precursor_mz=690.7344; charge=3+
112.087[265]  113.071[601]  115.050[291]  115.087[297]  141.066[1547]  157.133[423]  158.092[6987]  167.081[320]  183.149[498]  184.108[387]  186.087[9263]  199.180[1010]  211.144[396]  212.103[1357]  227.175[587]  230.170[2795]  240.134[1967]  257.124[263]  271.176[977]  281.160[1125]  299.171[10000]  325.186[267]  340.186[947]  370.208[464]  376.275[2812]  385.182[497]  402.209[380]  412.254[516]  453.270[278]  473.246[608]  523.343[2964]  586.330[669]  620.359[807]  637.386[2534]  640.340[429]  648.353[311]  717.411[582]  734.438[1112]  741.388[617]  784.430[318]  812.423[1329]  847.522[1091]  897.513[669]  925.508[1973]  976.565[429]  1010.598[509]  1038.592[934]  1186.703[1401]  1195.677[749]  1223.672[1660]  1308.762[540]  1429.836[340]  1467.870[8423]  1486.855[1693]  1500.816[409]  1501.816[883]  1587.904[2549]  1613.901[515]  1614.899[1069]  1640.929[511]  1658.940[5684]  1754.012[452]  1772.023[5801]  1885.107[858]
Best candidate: NAIIATGSRPIEIPNFK(+229.16), probability 99%
Molecular formula: C91[13C]4H157N24[15N]O26
Calculated mass: 2069.1836 Da
Intensity explained: 73%
Bonds covered: 13 of 16
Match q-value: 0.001
Order not fixed by the main ion series: N1-A2, S8-R9, P10-I11
Matched peaks: {"376.275": "y1", "523.343": "y2", "637.386": "y3", "734.438": "y4", "847.522": "y5", "976.565": "y6", "1186.703": "y8", "1429.836": "y10", "1486.855": "y11", "1587.904": "y12", "1658.940": "y13", "1772.023": "y14", "1885.107": "y15", "186.087": "b2", "299.171": "b3", "412.254": "b4", "1223.672": "b12", "717.411": "b14++", "620.359": "y3-NH3", "1640.929": "y13-H2O", "1754.012": "y14-H2O", "281.160": "b3-H2O", "158.092": "a2", "271.176": "a3", "1195.677": "a12", "183.149": "internal PI-CO", "184.108": "internal PN-CO", "199.180": "internal II-CO", "211.144": "internal PI", "212.103": "internal PN", "227.175": "internal II", "325.186": "internal IPN", "340.186": "internal PIE", "402.209": "internal TGSR", "453.270": "internal PIEI", "112.087": "imm(R-NH3)", "230.170": "whole tag"}

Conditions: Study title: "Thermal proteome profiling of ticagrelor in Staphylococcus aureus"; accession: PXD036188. organism=Staphylococcus aureus. Cells or lysate treated with ticagrelor doses, heated across a temperature range; soluble protein collected, processed by modified SP3, trypsin-digested, TMT-labelled, analysed by shotgun LC-MS/MS on a Q Exactive Orbitrap. Sample details: tmt mix: ticagrelor doses and temperatures (2D thermal proteome profiling). Protease: trypsin. Note that the instrument was Q Exactive.